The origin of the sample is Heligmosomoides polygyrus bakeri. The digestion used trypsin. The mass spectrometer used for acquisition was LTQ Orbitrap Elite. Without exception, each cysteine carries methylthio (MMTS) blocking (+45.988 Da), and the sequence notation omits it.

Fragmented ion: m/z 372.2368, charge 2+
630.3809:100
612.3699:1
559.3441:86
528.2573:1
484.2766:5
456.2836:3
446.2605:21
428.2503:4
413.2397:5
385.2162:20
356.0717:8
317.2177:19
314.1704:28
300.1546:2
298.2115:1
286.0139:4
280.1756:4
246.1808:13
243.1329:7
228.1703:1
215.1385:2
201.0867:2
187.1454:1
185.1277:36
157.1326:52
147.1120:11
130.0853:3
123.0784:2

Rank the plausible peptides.
LALEAVK
Confidence: very high, 99%

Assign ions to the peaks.
m/z 130.0853: y1-NH3
m/z 147.1120: y1
m/z 157.1326: a2
m/z 185.1277: b2
m/z 201.0867: internal-EA
m/z 215.1385: internal-LE-CO
m/z 228.1703: y2-H2O
m/z 243.1329: internal-LE
m/z 246.1808: y2
m/z 280.1756: y5++
m/z 298.2115: b3
m/z 300.1546: internal-EAV
m/z 314.1704: internal-ALE
m/z 317.2177: y3
m/z 413.2397: internal-LEAV
m/z 428.2503: y4-H2O
m/z 446.2605: y4
m/z 559.3441: y5
m/z 612.3699: y6-H2O
m/z 630.3809: y6

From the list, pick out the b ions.
b2 and b3.

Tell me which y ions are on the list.
y1, y2, y3, y4, y5 and y6.